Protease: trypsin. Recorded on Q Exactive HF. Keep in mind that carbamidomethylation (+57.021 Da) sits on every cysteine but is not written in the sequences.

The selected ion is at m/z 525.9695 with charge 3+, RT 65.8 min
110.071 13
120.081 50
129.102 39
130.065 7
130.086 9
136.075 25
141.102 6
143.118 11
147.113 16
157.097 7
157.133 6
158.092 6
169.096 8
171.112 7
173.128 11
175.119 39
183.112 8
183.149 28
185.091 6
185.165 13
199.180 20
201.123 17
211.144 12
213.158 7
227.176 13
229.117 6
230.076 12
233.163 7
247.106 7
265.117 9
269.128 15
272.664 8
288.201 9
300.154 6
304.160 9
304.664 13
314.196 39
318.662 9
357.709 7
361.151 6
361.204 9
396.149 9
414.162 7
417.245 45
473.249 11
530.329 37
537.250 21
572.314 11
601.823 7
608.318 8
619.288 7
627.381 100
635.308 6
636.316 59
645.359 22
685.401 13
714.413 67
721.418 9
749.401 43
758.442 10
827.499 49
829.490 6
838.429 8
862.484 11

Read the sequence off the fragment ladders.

Precursor (3+) at m/z 525.9695: neutral mass 1574.887 Da.

The y-ion series, read from the C-terminus, with a start of 19.018 (water plus a proton):
y1 175.119: +156.101 = R
y2 304.160: +129.041 = E
y3 417.245: +113.085 = L/I
y4 530.329: +113.084 = L/I
y5 627.381: +97.052 = P
y6 714.413: +87.032 = S
y7 827.499: +113.086 = L/I
What remains between the final y ion and the whole peptide (MH+)? 748.39 = a stretch of undetermined residues

b series from the N-terminal end, starting value H+ (1.007):
b 537.250: +536.243 = a stretch of undetermined residues
b 636.316: +99.066 = V
b 749.401: +113.085 = L/I
b 862.484: +113.083 = L/I

From these steps alone: {536.243}VLLSPLLER. Any L could be I.

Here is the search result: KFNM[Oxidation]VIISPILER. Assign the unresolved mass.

KFNM[Oxidation] weighs 536.242, for the gap of 536.243.
The peptide's calculated mass is 1574.885 Da.

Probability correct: 99%
Assignments: 120.081 [imm(F)], 157.097 [int. SP-CO], 158.092 [y1-NH3], 173.128 [int. IS-CO], 175.119 [y1], 183.112 [int. IS-H2O], 183.149 [int. PI-CO], 185.091 [int. SP], 185.165 [int. VI-CO], 199.180 [int. II-CO], 201.123 [int. IS], 211.144 [int. PI], 213.158 [int. VI], 227.176 [int. II], 269.128 [b4^2], 304.160 [y2], 314.196 [y5^2], 318.662 [b5^2], 357.709 [y6^2], 361.151 [int. NM[Oxidation]V], 417.245 [y3], 473.249 [b4-CH4SO], 530.329 [y4], 537.250 [b4], 572.314 [b5-CH4SO], 608.318 [a5], 619.288 [b5-NH3], 627.381 [y5], 636.316 [b5], 685.401 [b6-CH4SO], 714.413 [y6], 749.401 [b6], 827.499 [y7], 862.484 [b7]